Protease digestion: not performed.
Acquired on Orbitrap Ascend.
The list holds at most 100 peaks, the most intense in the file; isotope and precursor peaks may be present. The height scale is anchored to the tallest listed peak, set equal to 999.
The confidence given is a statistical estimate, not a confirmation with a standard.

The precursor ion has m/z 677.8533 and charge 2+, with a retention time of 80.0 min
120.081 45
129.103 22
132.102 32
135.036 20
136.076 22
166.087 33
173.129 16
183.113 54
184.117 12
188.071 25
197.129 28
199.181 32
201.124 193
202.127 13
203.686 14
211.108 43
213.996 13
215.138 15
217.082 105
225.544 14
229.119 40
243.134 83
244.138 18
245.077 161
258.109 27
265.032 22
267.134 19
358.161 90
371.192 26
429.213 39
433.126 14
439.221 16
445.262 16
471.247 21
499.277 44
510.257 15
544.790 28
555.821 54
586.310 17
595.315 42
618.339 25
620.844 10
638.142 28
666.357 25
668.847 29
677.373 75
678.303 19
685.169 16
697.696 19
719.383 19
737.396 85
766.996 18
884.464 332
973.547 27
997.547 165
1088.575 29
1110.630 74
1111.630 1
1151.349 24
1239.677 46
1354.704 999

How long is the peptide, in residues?
It has 11 residues.

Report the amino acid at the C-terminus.
Phenylalanine, symbol F.

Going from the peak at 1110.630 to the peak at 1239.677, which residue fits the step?
The gap is 129.047, which matches glutamate (E), residue mass 129.043.

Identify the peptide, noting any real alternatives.
1. DELIFARKDTF (0.99)

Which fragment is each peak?
- 166.087: y1
- 267.134: y2
- 510.257: y4
- 666.357: y5
- 737.396: y6
- 884.464: y7
- 997.547: y8
- 499.277: y8^2
- 1110.630: y9
- 555.821: y9^2
- 1239.677: y10
- 245.077: b2
- 358.161: b3
- 471.247: b4
- 973.547: b8
- 1088.575: b9
- 544.790: b9^2
- 595.315: b10^2
- 719.383: y6-H2O
- 586.310: b10-H2O^2
- 217.082: a2
- 668.847: p-H2O^2
- 1354.704: p
- 215.138: EL-CO internal
- 243.134: EL internal
- 120.081: imm. F
- 244.138: EL internal 13C
- 1111.630: y9 13C

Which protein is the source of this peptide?
Cytosolic non-specific dipeptidase (CNDP2, Q96KP4), residues 174 to 184.

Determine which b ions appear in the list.
b2, b3, b4, b8, b9 and b10.